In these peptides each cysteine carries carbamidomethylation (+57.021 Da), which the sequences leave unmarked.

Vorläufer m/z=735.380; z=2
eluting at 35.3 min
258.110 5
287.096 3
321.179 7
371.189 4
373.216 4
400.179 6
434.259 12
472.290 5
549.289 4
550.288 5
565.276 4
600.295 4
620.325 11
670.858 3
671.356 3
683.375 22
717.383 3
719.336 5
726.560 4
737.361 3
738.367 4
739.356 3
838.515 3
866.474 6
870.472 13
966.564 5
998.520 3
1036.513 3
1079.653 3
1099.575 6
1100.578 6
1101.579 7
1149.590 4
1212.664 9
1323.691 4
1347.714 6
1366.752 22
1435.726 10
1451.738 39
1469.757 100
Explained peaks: y3 +SSK 321.179, y4 +L 434.259, y5 +D 549.289, y6 +A 620.325, y8 +HI 870.472, y9 +Q 998.520, y10 +T 1099.575, y10++ 550.288, y11 +I 1212.664, y12++ +Q 670.858, b2 +EQ 258.110, b3 +I 371.189, b5 +TQ 600.295, b6 +H 737.361, b9 +IAD 1036.513, b10 +L 1149.590, y12-NH3 1323.691, b6-H2O 719.336, precursor 1469.757, y12++ isotope 671.356, y10 isotope 1100.578, y10 2nd isotope 1101.579
Best match: EQITQHIADLSSK, 99%
Modifications: none; Elemental formula: C62H104N18O23; Calculated mass: 1468.7522 Da; Share of listed intensity explained: 60%; Bond coverage: 10 of 12; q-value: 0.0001; Source protein: DNA ligase 3 (LIG3, P49916); Location: 175-187; Protein's organism: Homo sapiens; Precursor neutral mass: 1468.745 Da; Residues the ladder does not order: S11-K13

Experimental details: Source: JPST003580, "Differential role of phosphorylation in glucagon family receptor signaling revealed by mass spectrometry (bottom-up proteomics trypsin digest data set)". The origin of the sample is Homo sapiens. Conditions of this sample: strain: FreeStyle 293-F; material: cells; treatment: biotinylated GCGR agonist; dose: 1 µM; time: 10 min. Enzymatic digestion was performed using trypsin.